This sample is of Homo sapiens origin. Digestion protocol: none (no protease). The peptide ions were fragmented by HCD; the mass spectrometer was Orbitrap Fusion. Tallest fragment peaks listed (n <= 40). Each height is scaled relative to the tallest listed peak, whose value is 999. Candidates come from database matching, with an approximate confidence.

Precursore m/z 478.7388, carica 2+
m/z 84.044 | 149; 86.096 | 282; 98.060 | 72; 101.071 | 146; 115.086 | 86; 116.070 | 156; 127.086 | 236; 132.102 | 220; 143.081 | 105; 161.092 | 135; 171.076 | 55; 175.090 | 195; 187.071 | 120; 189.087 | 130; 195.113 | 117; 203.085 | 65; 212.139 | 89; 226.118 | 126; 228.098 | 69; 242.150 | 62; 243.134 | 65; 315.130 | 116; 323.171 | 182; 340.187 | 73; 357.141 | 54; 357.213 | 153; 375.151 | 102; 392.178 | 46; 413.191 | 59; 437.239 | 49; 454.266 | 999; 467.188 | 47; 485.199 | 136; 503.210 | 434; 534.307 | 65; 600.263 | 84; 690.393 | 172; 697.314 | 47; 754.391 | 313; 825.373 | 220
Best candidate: STGEQPPQL
Assignment confidence: 0.99
Also possible: -
Modified residues: none
Chemical formula: C40H65N11O16
Calculated monoisotopic mass: 955.4611 Da
Bond coverage: 6 of 8
Precursor neutral mass: 955.463 Da
Order not fixed by the main ion series: S1-T2, G3-E4
Annotation:
m/z 84.044 | 149 E-18 immonium; 86.096 | 282 L/I immonium; 98.060 | 72 ?; 101.071 | 146 Q immonium; 115.086 | 86 ?; 116.070 | 156 ?; 127.086 | 236 ?; 132.102 | 220 y1; 143.081 | 105 ?; 161.092 | 135 a2; 171.076 | 55 b2-18; 175.090 | 195 ?; 187.071 | 120 internal GE; 189.087 | 130 b2; 195.113 | 117 internal PP; 203.085 | 65 ?; 212.139 | 89 ?; 226.118 | 126 internal QP; 228.098 | 69 b3-18; 242.150 | 62 y2-18; 243.134 | 65 y2-17; 315.130 | 116 internal GEQ; 323.171 | 182 internal QPP; 340.187 | 73 y3-17; 357.141 | 54 b4-18; 357.213 | 153 y3; 375.151 | 102 b4; 392.178 | 46 ?; 413.191 | 59 ?; 437.239 | 49 y4-17; 454.266 | 999 y4; 467.188 | 47 ?; 485.199 | 136 b5-18; 503.210 | 434 b5; 534.307 | 65 ?; 600.263 | 84 b6; 690.393 | 172 ?; 697.314 | 47 b7; 754.391 | 313 ?; 825.373 | 220 b8